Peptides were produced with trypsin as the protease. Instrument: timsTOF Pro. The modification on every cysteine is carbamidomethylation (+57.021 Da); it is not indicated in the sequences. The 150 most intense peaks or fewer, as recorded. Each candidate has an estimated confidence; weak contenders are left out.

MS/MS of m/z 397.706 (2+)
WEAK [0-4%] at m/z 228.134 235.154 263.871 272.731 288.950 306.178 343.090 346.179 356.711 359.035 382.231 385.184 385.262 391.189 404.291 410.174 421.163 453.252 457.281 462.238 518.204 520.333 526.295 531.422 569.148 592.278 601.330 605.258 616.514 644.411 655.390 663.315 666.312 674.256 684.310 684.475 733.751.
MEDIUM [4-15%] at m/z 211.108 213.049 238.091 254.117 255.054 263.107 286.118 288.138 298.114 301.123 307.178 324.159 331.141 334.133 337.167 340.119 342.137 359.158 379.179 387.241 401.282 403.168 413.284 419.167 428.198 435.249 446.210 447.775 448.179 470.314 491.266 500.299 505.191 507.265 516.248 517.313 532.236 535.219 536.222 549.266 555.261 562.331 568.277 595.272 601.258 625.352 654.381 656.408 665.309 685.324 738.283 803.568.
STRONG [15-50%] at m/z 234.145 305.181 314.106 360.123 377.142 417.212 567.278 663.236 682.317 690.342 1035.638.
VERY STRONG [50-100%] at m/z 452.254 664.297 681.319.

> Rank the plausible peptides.
LNDFASK
Confidence: firm, 99%

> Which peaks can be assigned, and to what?
211.11 → b2-NH3+
228.13 → b2+
234.15 → y2+
305.18 → y3+
448.18 → NDFA internal
452.25 → y4+
549.27 → y5-H2O+
567.28 → y5+
568.28 → y5+ M+1
663.32 → y6-H2O+
664.30 → y6-NH3+
681.32 → y6+
682.32 → y6+ M+1

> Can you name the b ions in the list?
b2.